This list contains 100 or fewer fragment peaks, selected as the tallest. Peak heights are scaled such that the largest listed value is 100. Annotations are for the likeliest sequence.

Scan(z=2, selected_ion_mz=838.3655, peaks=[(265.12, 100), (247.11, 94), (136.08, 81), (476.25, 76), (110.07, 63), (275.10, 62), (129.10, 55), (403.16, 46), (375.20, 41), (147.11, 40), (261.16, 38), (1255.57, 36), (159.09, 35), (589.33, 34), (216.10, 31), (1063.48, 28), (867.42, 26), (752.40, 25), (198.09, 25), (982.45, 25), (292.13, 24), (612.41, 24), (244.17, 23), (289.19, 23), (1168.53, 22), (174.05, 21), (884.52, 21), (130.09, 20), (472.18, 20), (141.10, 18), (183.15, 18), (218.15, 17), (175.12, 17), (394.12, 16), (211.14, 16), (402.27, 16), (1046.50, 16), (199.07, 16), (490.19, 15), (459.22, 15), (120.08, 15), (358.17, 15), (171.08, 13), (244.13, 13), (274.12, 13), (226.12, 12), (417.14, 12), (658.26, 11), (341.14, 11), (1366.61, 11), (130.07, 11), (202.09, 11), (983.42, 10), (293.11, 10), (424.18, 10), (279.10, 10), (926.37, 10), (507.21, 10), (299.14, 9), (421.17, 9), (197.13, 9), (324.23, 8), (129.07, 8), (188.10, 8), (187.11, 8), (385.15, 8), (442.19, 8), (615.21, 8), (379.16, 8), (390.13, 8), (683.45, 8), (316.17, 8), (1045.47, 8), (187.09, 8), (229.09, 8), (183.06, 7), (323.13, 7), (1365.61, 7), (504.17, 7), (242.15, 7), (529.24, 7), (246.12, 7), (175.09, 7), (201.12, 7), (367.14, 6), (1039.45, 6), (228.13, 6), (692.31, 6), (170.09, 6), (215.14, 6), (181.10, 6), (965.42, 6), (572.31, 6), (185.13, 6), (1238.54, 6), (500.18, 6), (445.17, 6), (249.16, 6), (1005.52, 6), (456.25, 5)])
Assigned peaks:
| m/z | ion |
|---|---|
| 129.10 | y1-H2O |
| 130.09 | y1-NH3 |
| 136.08 | immonium Y |
| 147.11 | y1 |
| 159.09 | immonium W |
| 188.10 | QS-CO internal |
| 197.13 | LT-H2O internal |
| 198.09 | QS-H2O internal |
| 215.14 | LT internal |
| 216.10 | QS internal |
| 229.09 | NN internal |
| 244.13 | y2-NH3 |
| 246.12 | SW-CO internal |
| 261.16 | y2 |
| 265.12 | a2 |
| 274.12 | SW internal |
| 275.10 | b2-H2O |
| 279.10 | DY internal |
| 292.13 | YQ internal |
| 293.11 | b2 |
| 358.17 | y3-NH3 |
| 375.20 | y3 |
| 379.16 | YQS internal |
| 394.12 | DDY internal |
| 403.16 | b3-H2O |
| 417.14 | WDD internal |
| 421.17 | b3 |
| 459.22 | y4-NH3 |
| 476.25 | y4 |
| 490.19 | b4-H2O |
| 504.17 | SWDD internal |
| 572.31 | y5-NH3 |
| 589.33 | y5 |
| 692.31 | y11++ |
| 752.40 | y6 |
| 867.42 | y7 |
| 965.42 | y8-NH3 |
| 982.45 | y8 |
| 1168.53 | y9 |
| 1238.54 | y10-NH3 |
| 1255.57 | y10 |
| 1365.61 | y11-H2O |
| 1366.61 | y11-NH3 |
Ranking: {"EYQSWDDYLTNNK": "99%"}
PTMs: none | Calculated mass: 1674.7162 Da | Error: +0.2 ppm | Bonds covered: 11 of 12 | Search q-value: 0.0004

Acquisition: The study's record names Spodoptera frugiperda and Trichoplusia ni. Conditions of this sample: strain: Sf21; material: cells; extract: tryptic peptides, high pH reversed-phase prefractionated; method: MaxQuant Andromeda peak list, HCD FTMS. Proteolysis: trypsin. Fragment m/z values are singly charged equivalents where a charge could be assigned, and as recorded otherwise.